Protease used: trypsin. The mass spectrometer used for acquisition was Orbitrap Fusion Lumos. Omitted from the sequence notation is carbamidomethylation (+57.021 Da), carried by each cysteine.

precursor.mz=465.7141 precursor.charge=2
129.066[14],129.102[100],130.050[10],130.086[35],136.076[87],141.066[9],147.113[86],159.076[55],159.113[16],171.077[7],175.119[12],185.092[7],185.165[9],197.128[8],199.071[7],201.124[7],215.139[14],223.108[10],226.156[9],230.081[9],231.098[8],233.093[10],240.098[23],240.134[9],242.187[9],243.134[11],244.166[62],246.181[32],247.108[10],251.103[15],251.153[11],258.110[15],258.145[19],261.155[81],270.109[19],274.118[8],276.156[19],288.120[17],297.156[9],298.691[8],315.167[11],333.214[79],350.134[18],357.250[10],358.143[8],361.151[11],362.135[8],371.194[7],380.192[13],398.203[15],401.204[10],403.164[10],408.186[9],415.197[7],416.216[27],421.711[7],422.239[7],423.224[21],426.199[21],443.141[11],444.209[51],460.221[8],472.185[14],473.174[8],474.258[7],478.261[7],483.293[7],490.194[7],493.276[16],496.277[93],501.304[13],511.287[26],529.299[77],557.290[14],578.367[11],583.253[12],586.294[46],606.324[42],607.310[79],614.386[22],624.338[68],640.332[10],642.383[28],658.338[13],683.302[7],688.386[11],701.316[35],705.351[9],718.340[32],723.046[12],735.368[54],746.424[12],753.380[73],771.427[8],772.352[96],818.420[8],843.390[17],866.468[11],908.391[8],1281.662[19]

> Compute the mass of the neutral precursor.
Evaluating 2 × (m/z − 1.00728) gives 929.414 Da.

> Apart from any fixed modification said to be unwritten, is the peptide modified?
Negative.

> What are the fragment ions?
| m/z | ion |
|---|---|
| 129.10 | y1-H2O |
| 772.35 | y6 |
| 136.08 | Imm-Y |
| 147.11 | y1 |
| 159.08 | b2 |
| 130.09 | y1-NH3 |
| 701.32 | y5 |
| 423.22 | y3 |
| 258.15 | y2-H2O |
| 276.16 | y2 |
| 350.13 | int(ADY) |
| 843.39 | y7 |
| 258.11 | int(AAD) |
| 141.07 | b2-H2O |
| 490.19 | b5-H2O |
| 683.30 | y5-H2O |

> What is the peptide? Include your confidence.
SAADYFEK - 99%
Probably co-isolated: IKGTELEQYSVK, 3+, precursor 465.59. Ions: b2 242.19, y2 246.18, y3 333.21, y4 496.28, b5 529.30, y5 624.34, b6 642.38, y6 753.38, b7 771.43, y7 866.47, y11 1281.66